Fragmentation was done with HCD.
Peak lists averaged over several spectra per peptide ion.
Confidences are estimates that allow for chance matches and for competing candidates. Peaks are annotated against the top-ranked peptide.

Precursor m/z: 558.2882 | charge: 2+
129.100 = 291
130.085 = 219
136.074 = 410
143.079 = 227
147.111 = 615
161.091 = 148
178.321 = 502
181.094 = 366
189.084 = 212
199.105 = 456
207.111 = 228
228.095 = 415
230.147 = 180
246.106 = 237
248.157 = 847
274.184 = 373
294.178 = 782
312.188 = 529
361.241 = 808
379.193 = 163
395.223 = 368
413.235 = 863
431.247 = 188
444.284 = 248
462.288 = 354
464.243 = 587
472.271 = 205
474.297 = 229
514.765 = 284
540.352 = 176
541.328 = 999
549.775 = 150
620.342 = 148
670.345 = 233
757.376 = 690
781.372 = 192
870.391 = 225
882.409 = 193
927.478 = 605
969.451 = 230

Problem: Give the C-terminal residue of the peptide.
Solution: That is lysine (K).

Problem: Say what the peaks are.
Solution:
  757.376 y7
  147.111 y1
  927.478 y9
  464.243 y9^2
  228.095 b3-18
  129.100 y1-18
  514.765 y10^2
  246.106 b3
  670.345 y6
  969.451 b10
  870.391 b9
  130.085 y1-17
  189.084 b2
  379.193 y7^2
  549.775 p-17^2
  161.091 a2

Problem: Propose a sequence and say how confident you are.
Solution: STGLSHESAVK [very high, 99%]

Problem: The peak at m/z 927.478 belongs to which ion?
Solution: m/z: 927.478 | Ion: y9 | Description: the last 9 residues (GLSHESAVK), charge 1+

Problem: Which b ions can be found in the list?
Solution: b2, b3, b9 and b10.

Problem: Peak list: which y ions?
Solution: y1, y6, y7, y9 and y10.